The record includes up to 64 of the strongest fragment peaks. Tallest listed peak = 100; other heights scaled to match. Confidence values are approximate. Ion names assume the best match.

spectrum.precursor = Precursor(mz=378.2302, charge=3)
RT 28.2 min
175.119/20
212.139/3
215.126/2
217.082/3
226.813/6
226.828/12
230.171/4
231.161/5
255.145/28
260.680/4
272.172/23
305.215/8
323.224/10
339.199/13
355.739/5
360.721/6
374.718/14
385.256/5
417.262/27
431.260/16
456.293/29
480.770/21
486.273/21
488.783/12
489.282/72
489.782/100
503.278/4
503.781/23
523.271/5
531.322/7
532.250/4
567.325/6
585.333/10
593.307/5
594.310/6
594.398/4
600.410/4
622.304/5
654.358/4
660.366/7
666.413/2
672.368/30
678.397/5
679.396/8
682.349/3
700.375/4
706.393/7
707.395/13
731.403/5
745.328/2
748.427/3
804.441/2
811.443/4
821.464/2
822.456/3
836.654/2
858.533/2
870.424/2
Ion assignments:
m/z 175.12: y1+
m/z 231.16: b1++
m/z 255.15: y2-NH3+
m/z 272.17: y2+
m/z 305.22: tag ion
m/z 339.20: b3++
m/z 374.72: b4++
m/z 385.26: y3+
m/z 431.26: b5++
m/z 456.29: y4+
m/z 531.32: b2-NH3+
m/z 585.33: y5+
m/z 654.36: y6-H2O+
m/z 660.37: b3-NH3+
m/z 672.37: y6+
m/z 731.40: b4-NH3+
m/z 748.43: b4+
Best match: (tmtpro)-RSQ(deam)AIPR (confidence 0.98)
Mods: a TMTpro tag on the N-terminus and deamidation on Q3
Elemental formula: C42[13C]7H86N14[15N]2O14
Intensity explained: 34%
Bonds covered: 6 of 6
Measured neutral mass: 1131.669 Da
Order taken from the database: none

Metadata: The digesting enzyme was trypsin. Acquisition instrument: Orbitrap Fusion Lumos.